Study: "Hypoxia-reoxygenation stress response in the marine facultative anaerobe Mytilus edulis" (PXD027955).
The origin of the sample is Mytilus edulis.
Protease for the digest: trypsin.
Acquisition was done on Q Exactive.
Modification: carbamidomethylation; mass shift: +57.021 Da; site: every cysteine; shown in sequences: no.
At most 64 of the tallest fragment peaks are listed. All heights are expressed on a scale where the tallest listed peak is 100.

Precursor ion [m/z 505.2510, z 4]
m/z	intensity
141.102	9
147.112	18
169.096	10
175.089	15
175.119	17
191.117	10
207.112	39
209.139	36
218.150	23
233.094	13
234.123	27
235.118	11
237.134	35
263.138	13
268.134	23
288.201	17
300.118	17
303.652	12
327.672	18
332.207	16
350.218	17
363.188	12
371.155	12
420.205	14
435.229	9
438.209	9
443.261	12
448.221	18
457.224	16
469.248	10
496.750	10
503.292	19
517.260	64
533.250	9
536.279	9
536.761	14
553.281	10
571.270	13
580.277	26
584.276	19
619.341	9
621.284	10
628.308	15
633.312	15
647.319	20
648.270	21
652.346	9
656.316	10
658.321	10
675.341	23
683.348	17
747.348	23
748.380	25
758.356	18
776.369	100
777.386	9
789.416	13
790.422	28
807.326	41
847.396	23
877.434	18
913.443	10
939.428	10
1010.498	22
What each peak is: y1 +R (175.119), y4 +TLN (503.292), y6 +GD (675.341), y8 +HT (913.443), y8²⁺ (457.224), y9 +P (1010.498), y12²⁺ +PAS (633.312), b4 (438.209), b15²⁺ (758.356), y6-NH3 (658.321), y8-H2O²⁺ (448.221), y9-H2O²⁺ (496.750)
Candidate: HKGDFPAPASPHTGDTLNR
Confidence: fairly confident
Modifications: none
Share of listed intensity explained: 16%
Protein: PACSIN (MEDL_31775, A0A8S3SMM5)
Residues: 322-340
Stretches of unproven order: H1-D4, F5-A7, P8-S10, H12-T13, G14-D15, T16-N18